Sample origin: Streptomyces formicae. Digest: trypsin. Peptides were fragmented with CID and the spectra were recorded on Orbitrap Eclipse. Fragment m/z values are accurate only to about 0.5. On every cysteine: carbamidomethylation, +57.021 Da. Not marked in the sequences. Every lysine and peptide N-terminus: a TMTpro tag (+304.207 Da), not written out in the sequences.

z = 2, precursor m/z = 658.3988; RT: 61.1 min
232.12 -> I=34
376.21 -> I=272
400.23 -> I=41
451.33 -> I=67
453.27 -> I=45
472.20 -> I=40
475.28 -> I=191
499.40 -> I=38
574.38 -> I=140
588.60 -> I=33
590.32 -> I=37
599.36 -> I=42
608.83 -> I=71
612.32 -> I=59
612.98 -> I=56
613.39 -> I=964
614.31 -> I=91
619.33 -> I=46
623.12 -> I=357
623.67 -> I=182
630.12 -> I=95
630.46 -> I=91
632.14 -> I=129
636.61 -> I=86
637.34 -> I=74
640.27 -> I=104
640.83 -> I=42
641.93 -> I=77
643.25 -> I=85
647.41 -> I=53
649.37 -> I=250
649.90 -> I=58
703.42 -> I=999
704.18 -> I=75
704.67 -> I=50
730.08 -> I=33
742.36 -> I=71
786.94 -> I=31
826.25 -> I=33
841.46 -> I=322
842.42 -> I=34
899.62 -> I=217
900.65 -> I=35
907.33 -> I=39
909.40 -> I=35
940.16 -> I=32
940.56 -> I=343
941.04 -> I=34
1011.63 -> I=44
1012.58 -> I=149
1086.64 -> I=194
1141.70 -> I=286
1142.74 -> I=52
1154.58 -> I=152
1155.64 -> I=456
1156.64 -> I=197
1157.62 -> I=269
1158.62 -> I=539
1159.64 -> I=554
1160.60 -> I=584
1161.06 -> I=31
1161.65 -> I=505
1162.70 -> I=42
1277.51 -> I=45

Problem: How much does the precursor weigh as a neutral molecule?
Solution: Mass (neutral) 1314.783 Da, computed as (m/z − 1.00728) × 2.

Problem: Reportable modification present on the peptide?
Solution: Negative.

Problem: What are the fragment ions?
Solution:
703.42 → b(4)
613.39 → y(5)
940.56 → y(8)
841.46 → y(7)
1141.70 → b(8)
376.21 → b(1)
649.37 → prec-H2O^2
899.62 → b(6)
475.28 → b(2)
1012.58 → b(7)
574.38 → b(3)
614.31 → y(5) isotope
742.36 → y(6)
1142.74 → b(8) isotope
400.23 → y(3)-NH3
900.65 → b(6) isotope
842.42 → y(7) isotope

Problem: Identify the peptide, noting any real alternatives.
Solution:
  AVVEPVIER | 0.99

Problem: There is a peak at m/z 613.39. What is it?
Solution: That's y(5) at m/z 613.39, in other words the last 5 residues (PVIER), charge 1+.

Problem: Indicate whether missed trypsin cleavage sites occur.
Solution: None were missed.